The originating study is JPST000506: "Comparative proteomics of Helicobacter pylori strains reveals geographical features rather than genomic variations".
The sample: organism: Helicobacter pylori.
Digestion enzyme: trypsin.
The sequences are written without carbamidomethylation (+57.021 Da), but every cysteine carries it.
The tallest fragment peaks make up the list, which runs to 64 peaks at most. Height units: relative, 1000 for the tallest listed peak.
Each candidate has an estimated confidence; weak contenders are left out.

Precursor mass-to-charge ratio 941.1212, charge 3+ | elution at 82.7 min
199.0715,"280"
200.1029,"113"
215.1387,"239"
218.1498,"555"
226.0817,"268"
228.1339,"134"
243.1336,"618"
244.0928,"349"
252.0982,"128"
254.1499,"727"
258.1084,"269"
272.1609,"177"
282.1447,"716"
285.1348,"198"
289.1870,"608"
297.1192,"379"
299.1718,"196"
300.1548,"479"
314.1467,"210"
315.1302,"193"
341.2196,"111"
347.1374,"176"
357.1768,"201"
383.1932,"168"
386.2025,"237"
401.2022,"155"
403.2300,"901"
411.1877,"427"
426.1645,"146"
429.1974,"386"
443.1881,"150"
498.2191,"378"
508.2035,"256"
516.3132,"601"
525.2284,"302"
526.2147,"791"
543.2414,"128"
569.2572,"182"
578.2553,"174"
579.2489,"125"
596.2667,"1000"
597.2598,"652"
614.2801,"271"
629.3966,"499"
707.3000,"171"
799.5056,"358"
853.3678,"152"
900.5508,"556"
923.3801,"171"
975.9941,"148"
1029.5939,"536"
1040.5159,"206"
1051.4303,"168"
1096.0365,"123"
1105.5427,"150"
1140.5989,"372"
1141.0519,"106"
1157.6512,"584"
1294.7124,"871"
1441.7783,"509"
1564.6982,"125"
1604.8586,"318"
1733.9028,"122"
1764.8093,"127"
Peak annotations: internal AQ (200.1029) | internal LE-CO (215.1387) | y2 (218.1498) | internal EN-H2O (226.0817) | internal LN (228.1339) | internal LE (243.1336) | internal EN (244.0928) | internal QE (258.1084) | a3 (272.1609) | b3-H2O (282.1447) | internal FH (285.1348) | y3 (289.1870) | internal ENA-H2O (297.1192) | internal LNA (299.1718) | b3 (300.1548) | internal NAQ (314.1467) | internal ENA (315.1302) | internal LLN (341.2196) | internal SMQ (347.1374) | internal LEN (357.1768) | y4-NH3 (386.2025) | a4 (401.2022) | y4 (403.2300) | b4-H2O (411.1877) | b4 (429.1974) | internal ENAQ (443.1881) | y5 (516.3132) | b5-H2O (525.2284) | b5-NH3 (526.2147) | b5 (543.2414) | b6-H2O (596.2667) | b6 (614.2801) | y6 (629.3966) | y8 (799.5056) | b8-H2O (853.3678) | y9 (900.5508) | y17^2 (975.9941) | y10 (1029.5939) | y18^2 (1040.5159) | y19-NH3^2 (1096.0365) | y11 (1157.6512) | y12 (1294.7124) | y13 (1441.7783)
Candidates, best first:
  EGLENAQESMQYFHQETGLLLNAAK 99%
PTMs: none
Formula: C122H189N33O42S
Calculated mass: 2820.3389 Da
Intensity explained: 76%
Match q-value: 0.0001
Order not fixed by the main ion series: E1-L3, S9-Y12, G18-L19, A24-K25